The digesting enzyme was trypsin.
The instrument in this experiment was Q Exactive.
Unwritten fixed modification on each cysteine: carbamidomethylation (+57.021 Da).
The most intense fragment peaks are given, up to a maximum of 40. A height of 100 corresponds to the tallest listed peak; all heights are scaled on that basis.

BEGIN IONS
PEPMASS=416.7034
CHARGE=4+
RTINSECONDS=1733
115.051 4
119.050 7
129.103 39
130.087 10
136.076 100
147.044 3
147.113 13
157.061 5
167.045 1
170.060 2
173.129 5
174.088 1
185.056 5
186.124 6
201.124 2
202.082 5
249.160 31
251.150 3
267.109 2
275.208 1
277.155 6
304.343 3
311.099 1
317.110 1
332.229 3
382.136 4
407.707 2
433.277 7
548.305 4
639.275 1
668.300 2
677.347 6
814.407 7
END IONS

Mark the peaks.
mz,ion
147.113,y1
275.208,y2
332.229,y3
433.277,y4
548.305,y5
677.347,y6
814.407,y7
407.707,y7(2+)
277.155,b2
129.103,y1-18
130.087,y1-17
249.160,a2
173.129,int LS-28
174.088,int SN-28
186.124,int GK
201.124,int LS
202.082,int SN
251.150,int LH
267.109,int HE
317.110,int SND
382.136,int HED
136.076,immonium Y

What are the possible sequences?
YLSNDGSLHEDTGKK
Match confidence: 99%
Next best: none in contention